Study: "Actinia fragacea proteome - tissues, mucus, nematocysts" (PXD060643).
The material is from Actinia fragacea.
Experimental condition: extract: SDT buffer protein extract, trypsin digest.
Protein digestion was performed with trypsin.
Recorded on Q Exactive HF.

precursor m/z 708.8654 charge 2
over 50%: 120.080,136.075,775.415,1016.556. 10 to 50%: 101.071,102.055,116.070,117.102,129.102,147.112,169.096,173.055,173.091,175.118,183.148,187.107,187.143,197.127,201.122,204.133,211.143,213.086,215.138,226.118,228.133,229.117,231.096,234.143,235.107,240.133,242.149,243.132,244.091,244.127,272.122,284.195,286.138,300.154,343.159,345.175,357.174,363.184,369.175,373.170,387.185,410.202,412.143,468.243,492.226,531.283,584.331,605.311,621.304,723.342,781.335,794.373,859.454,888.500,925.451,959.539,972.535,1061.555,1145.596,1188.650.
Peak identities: 147.11 = y1 | 234.14 = y2 | 363.18 = y3 | 492.23 = y4 | 605.31 = y5 | 775.42 = y7 | 888.50 = y8 | 959.54 = y9 | 1016.56 = y10 | 1145.60 = y11 | 173.06 = b2 | 272.12 = b3 | 129.10 = y1-H2O | 345.18 = y3-H2O | 244.13 = a3 | 242.15 = internal-GAL | 284.20 = internal-LGI | 286.14 = internal-VEG | 357.17 = internal-VEGA | 102.06 = immonium E
What it could be:
#1 GDVEGALGILEESK	0.99
Molecular formula: C60H101N15O24; Precursor error: +1.3 ppm; Share of listed intensity explained: 40%; Bond coverage: 11 of 13; Protein match: Leucine-rich PPR motif-containing protein, mitochondrial-like (LOC116300072, A0A6P8IET1)